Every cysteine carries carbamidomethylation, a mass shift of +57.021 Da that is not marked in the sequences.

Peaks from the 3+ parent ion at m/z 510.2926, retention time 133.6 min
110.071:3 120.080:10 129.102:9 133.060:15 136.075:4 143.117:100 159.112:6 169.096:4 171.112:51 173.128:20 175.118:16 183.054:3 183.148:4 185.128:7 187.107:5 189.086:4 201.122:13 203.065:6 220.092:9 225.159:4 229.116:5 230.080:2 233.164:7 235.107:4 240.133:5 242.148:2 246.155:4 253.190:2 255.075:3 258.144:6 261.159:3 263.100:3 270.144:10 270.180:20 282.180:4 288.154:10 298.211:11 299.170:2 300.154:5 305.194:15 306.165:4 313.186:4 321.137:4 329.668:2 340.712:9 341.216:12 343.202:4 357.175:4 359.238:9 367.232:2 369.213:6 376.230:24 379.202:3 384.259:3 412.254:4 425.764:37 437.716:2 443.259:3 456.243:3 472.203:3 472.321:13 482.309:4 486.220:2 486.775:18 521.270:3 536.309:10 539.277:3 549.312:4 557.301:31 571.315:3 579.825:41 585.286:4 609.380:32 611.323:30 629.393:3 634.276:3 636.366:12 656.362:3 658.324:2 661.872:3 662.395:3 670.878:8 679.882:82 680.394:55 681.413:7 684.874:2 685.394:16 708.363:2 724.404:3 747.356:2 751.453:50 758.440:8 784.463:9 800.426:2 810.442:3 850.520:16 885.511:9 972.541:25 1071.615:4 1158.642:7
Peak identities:
y1 +R 175.12
y5 557.30
y6 +K 685.39
y6++ 343.20
y7 +V 784.46
y8 +T 885.51
y8++ 443.26
y9 +S 972.54
y9++ 486.78
y10 +V 1071.62
y10++ 536.31
y11 +S 1158.64
y11++ 579.83
y12++ +L 636.37
y13++ +S 679.88
b2 +AV 171.11
b3 +S 258.14
y11-NH3++ 571.32
y13-H2O++ 670.88
b3-H2O 240.13
a2 143.12
internal-VS-CO 159.11
internal-VS-H2O 169.10
internal-SL-CO 173.13
internal-VS 187.11
internal-ST 189.09
internal-SL 201.12
internal-SLS-H2O 270.14
internal-SLS 288.15
Matches:
1. AVSLSVSTVKPLGDR | firm
Calculated mass: 1527.8621 Da
Share of listed intensity explained: 48%
Backbone bonds with an ion: 10 of 14
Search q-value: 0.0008
Neutral mass: 1527.856 Da
Termini: one end was not made by the enzyme

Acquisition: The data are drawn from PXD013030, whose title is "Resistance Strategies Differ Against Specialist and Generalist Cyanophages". Recorded for this sample: organism: Synechococcus; treatment: cyanophage infection. For digestion, trypsin was used. The fragmentation method was HCD, and the measurements were made on Q Exactive.